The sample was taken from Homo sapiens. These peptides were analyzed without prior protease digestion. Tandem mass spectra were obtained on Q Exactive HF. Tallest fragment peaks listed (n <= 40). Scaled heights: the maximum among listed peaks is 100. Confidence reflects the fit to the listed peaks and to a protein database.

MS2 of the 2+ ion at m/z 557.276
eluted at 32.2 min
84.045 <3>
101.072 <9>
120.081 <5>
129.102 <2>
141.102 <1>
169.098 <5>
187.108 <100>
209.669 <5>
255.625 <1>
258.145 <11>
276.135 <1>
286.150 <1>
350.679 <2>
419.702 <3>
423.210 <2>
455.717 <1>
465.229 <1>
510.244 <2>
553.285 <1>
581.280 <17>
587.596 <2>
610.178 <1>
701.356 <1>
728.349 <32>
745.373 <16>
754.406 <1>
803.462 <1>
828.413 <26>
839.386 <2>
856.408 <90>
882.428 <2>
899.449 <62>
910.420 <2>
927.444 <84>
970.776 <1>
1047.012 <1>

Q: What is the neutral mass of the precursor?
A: By the relation M = (m/z − 1.00728) × 2, M is 1112.537 Da.

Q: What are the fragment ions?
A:
187.108  y2
258.145  y3
286.150  b2
423.210  b3
510.244  b4
581.280  b5
728.349  b6
856.408  b7
927.444  b8
169.098  y2-H2O
839.386  b7-NH3
419.702  b7-H2O 2+
910.420  b8-NH3
455.717  b8-NH3 2+
553.285  a5
828.413  a7
899.449  a8
276.135  int(FQ)
84.045  E-H2O immonium
101.072  Q immonium
120.081  F immonium

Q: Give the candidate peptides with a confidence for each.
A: REHSAFQAPA
Conf.: 0.99
Not ruled out: none

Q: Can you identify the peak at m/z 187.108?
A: Identity of m/z 187.108: y2 - the last 2 residues (PA), charge 1+.

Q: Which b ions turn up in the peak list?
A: b2, b3, b4, b5, b6, b7 and b8.